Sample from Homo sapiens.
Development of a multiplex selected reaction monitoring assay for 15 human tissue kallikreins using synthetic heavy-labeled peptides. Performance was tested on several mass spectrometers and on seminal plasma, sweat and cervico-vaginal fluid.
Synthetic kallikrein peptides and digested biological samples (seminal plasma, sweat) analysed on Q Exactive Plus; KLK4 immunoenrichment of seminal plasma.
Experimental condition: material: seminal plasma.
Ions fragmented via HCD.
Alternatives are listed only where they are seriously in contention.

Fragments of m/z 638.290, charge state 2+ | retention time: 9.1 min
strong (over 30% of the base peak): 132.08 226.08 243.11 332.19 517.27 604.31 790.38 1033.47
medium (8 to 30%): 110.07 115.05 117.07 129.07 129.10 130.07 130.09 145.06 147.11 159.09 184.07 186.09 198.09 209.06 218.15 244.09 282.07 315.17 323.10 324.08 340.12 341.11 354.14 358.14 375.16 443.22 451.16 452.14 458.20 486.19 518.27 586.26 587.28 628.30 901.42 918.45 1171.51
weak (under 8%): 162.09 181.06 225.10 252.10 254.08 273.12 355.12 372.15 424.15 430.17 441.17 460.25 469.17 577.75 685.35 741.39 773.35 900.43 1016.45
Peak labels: internal SG-CO = 117.07; y1-H2O+ = 129.10; y1-NH3+ = 130.09; internal SG = 145.06; y1+ = 147.11; immonium W = 159.09; internal GQ = 186.09; y2+ = 218.15; b2-H2O+ = 225.10; b2-NH3+ = 226.08; b2+ = 243.11; internal QD = 244.09; internal SGQ = 273.12; y3-NH3+ = 315.17; y3+ = 332.19; b3-H2O+ = 340.12; b3-NH3+ = 341.11; b3+ = 358.14; internal QDQ = 372.15; internal DQW = 430.17; y4-NH3+ = 443.22; a4+ = 458.20; y4+ = 460.25; b4-NH3+ = 469.17; b4+ = 486.19; y5+ = 517.27; y6-NH3+ = 587.28; y6+ = 604.31; y7-NH3+ = 773.35; y7+ = 790.38; y8-H2O+ = 900.43; y8-NH3+ = 901.42; y8+ = 918.45; y9-NH3+ = 1016.45; y9+ = 1033.47
Shortlist:
1. NQDQWSGQNAK - 0.99
Modified residues: none
Formula: C52H78N18O20
Monoisotopic mass: 1274.5640 Da
Intensity explained: 68%
Bond coverage: 9 of 10
From protein: Semenogelin-2 (SEMG2, Q02383)
Protein's organism: Homo sapiens